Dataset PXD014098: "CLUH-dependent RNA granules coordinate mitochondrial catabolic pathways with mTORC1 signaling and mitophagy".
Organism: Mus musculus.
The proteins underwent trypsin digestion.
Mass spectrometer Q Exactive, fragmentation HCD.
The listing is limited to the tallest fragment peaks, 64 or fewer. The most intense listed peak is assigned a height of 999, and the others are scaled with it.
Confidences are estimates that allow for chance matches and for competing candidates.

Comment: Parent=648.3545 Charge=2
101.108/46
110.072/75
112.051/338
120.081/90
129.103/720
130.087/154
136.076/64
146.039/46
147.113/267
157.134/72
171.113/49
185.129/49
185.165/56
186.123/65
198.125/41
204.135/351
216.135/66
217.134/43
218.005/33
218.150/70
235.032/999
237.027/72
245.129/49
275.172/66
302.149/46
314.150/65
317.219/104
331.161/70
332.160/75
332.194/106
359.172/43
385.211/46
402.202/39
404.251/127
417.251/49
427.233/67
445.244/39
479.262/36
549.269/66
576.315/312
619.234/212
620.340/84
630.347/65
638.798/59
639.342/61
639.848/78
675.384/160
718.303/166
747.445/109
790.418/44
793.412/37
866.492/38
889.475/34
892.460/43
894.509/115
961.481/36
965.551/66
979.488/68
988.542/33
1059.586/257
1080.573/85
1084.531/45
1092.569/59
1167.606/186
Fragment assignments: 147.11 -> y1 +K | 204.14 -> y2 +G | 317.22 -> y3 +I | 404.25 -> y4 +S | 747.45 -> y7 +VPF | 894.51 -> y8 +F | 965.55 -> y9 +A | 1080.57 -> y10 +D | 1167.61 -> y11 +S | 216.14 -> b2 +KS | 331.16 -> b3 +D | 402.20 -> b4 +A | 549.27 -> b5 +F | 892.46 -> b8 +VPF | 979.49 -> b9 +S | 1092.57 -> b10 +I | 129.10 -> y1-H2O | 130.09 -> y1-NH3 | 186.12 -> y2-H2O | 198.13 -> b2-H2O | 961.48 -> b9-H2O | 101.11 -> a1 | 639.34 -> precursor-H2O^2 | 639.85 -> precursor-NH3^2 | 314.15 -> internal PFS-H2O | 332.16 -> internal PFS | 445.24 -> internal PFSI | 120.08 -> imm. F
Ranking:
- KSDAFVPFSIGK (confident)
Formula: C61H94N14O17
Calculated mass: 1294.6921 Da
Bonds covered: 9 of 11
Species: Mus musculus
Residues whose order the peaks leave open: V6-F8